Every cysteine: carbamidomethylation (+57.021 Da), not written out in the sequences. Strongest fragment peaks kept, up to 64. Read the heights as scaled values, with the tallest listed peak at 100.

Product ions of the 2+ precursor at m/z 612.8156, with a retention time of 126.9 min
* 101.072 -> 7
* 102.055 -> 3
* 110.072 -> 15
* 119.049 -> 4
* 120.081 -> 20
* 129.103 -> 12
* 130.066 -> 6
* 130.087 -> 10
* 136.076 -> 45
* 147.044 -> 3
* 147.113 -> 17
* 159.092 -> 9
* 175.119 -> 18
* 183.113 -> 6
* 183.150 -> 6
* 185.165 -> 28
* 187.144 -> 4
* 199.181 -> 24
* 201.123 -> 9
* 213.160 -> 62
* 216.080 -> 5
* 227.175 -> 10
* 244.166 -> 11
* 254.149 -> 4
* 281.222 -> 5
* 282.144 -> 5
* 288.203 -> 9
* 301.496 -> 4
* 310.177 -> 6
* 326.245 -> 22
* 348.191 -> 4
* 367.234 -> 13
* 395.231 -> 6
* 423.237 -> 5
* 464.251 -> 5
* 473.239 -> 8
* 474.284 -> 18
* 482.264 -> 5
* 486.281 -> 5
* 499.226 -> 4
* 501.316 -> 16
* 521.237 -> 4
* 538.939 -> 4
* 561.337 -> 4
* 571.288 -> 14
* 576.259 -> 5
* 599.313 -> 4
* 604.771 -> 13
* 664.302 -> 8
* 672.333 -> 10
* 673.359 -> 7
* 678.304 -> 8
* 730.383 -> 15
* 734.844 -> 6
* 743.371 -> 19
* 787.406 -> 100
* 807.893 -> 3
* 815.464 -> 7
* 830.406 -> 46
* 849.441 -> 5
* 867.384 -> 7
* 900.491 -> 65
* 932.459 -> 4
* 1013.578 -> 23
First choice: [Gln->pyro-Glu]-QGLISAAQYYK
Reliability: secure
PTMs: cyclisation to pyroglutamate on the N-terminus
Monoisotopic mass: 1223.6186 Da
Mass error: -1.6 ppm
Measured neutral mass: 1223.617 Da
Order taken from the database: Q1-L3, A7-Q8
Peak identities:
* 101.072 -> 7 = immonium Q
* 102.055 -> 3 = none
* 110.072 -> 15 = none
* 119.049 -> 4 = none
* 120.081 -> 20 = none
* 129.103 -> 12 = y1-H2O
* 130.066 -> 6 = none
* 130.087 -> 10 = y1-NH3
* 136.076 -> 45 = immonium Y
* 147.044 -> 3 = none
* 147.113 -> 17 = y1
* 159.092 -> 9 = none
* 175.119 -> 18 = none
* 183.113 -> 6 = none
* 183.150 -> 6 = none
* 185.165 -> 28 = none
* 187.144 -> 4 = none
* 199.181 -> 24 = none
* 201.123 -> 9 = none
* 213.160 -> 62 = none
* 216.080 -> 5 = none
* 227.175 -> 10 = none
* 244.166 -> 11 = none
* 254.149 -> 4 = a3
* 281.222 -> 5 = none
* 282.144 -> 5 = b3
* 288.203 -> 9 = none
* 301.496 -> 4 = none
* 310.177 -> 6 = y2
* 326.245 -> 22 = none
* 348.191 -> 4 = none
* 367.234 -> 13 = a4
* 395.231 -> 6 = b4
* 423.237 -> 5 = none
* 464.251 -> 5 = b5-H2O
* 473.239 -> 8 = y3
* 474.284 -> 18 = none
* 482.264 -> 5 = b5
* 486.281 -> 5 = none
* 499.226 -> 4 = none
* 501.316 -> 16 = none
* 521.237 -> 4 = none
* 538.939 -> 4 = none
* 561.337 -> 4 = none
* 571.288 -> 14 = none
* 576.259 -> 5 = none
* 599.313 -> 4 = none
* 604.771 -> 13 = none
* 664.302 -> 8 = none
* 672.333 -> 10 = y5
* 673.359 -> 7 = none
* 678.304 -> 8 = none
* 730.383 -> 15 = none
* 734.844 -> 6 = none
* 743.371 -> 19 = y6
* 787.406 -> 100 = none
* 807.893 -> 3 = none
* 815.464 -> 7 = none
* 830.406 -> 46 = y7
* 849.441 -> 5 = none
* 867.384 -> 7 = none
* 900.491 -> 65 = none
* 932.459 -> 4 = none
* 1013.578 -> 23 = none

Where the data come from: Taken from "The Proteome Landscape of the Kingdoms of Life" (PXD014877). Sample conditions: organism: Gallus gallus; fraction: high-pH fraction 7. The protein sample was treated with trypsin for digestion. The peptide ions were fragmented by HCD; the mass spectrometer was Q Exactive.